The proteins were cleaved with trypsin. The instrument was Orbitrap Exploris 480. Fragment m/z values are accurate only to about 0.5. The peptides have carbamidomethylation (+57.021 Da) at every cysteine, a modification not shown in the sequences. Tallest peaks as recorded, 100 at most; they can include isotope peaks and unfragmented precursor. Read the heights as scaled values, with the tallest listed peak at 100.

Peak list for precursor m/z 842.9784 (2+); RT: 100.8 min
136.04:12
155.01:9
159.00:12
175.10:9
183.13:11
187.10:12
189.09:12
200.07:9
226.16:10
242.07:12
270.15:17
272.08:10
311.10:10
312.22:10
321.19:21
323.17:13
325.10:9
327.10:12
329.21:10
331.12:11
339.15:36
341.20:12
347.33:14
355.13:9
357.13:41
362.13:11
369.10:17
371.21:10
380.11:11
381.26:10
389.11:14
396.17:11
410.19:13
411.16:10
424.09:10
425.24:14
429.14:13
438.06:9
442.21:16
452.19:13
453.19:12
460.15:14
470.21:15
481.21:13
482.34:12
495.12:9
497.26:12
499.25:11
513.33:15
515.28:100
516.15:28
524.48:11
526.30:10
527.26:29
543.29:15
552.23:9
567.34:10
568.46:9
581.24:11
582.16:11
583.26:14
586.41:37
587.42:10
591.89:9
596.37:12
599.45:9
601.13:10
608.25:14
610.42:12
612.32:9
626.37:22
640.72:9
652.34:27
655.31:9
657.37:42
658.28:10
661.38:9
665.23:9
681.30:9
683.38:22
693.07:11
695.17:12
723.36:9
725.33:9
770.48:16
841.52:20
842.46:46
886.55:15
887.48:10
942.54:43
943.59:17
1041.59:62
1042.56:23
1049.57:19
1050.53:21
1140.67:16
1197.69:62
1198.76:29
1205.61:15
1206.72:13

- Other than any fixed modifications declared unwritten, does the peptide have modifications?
  The answer is no.

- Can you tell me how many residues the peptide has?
  The peptide has 18 residues.

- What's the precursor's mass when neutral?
  The value is 1683.942 Da, the product of (m/z − 1.00728) and 2.

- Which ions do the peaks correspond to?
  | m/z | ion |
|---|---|
| 347.33 | y3 +SIK |
| 515.28 | y5 +PA |
| 586.41 | y6 +A |
| 657.37 | y7 +A |
| 770.48 | y8 +I |
| 942.54 | y10 +TA |
| 1041.59 | y11 +V |
| 1140.67 | y12 +V |
| 1197.69 | y13 +G |
| 599.45 | y13(2+) |
| 187.10 | b2 +EG |
| 329.21 | y3-18 |
| 497.26 | y5-18 |
| 270.15 | b3-18 |
| 357.13 | b4-18 |
| 470.21 | b5-18 |
| 527.26 | b6-18 |
| 626.37 | b7-18 |
| 725.33 | b8-18 |
| 159.00 | a2 |
| 516.15 | y5 isotope |
| 587.42 | y6 isotope |
| 658.28 | y7 isotope |
| 943.59 | y10 isotope |
| 1042.56 | y11 isotope |
| 1198.76 | y13 isotope |

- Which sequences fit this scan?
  {"EGTSIGVVTAIAAPASIK": "very high"}

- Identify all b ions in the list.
  b2.

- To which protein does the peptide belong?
  Ureidoglycolate hydrolase (LOC101246378, A0A3Q7I6V9), residues 272 to 289.

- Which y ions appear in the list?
  y3, y5, y6, y7, y8, y10, y11, y12 and y13.

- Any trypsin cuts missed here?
  None.